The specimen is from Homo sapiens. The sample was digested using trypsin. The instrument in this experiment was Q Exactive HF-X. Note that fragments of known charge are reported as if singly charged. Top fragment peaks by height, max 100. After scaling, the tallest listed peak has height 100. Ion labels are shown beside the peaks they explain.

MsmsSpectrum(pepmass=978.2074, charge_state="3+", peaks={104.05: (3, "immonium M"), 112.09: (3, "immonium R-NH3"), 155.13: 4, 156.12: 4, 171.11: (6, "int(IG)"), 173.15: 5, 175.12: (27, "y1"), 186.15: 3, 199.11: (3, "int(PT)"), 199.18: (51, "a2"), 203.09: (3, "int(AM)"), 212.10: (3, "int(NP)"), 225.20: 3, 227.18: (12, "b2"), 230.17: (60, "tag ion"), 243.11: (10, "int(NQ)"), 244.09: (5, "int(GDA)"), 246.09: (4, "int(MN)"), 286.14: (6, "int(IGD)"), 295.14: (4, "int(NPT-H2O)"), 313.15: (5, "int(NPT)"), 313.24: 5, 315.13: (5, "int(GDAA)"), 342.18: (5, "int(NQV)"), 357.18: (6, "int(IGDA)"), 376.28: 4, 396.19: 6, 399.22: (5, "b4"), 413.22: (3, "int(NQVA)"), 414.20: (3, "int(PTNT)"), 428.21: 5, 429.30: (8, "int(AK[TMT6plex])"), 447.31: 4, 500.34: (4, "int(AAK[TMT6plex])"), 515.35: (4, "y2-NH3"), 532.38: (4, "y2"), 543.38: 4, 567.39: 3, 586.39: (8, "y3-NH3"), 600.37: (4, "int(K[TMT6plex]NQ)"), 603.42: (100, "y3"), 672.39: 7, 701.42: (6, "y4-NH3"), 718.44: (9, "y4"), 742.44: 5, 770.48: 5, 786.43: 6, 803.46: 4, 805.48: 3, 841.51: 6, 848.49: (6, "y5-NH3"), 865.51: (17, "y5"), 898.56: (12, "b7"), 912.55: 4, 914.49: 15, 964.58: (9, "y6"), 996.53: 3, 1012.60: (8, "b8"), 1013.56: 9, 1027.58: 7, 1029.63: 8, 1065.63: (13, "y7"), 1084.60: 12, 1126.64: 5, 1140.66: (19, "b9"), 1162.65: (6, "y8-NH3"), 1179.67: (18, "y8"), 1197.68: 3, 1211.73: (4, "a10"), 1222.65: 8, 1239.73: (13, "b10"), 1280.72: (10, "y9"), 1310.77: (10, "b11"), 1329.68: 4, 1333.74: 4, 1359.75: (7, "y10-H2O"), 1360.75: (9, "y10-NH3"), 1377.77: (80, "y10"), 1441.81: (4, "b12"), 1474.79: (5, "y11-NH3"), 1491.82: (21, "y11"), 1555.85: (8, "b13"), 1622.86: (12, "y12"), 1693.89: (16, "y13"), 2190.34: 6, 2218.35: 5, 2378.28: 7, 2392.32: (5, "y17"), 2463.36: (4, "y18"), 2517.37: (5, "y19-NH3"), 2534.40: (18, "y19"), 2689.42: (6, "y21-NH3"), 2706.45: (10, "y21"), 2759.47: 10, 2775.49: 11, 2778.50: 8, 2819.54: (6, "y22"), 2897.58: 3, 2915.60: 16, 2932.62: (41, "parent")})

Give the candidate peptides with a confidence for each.
LIGDAAK[TMT6plex]NQVAMNPTNTVFDAK[TMT6plex]R
Certainty: firm

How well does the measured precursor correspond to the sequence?
By calculation the m/z is 978.2075, which means an error of -0.1 ppm.

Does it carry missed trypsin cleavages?
The sequence shows 2: after K7 and K22.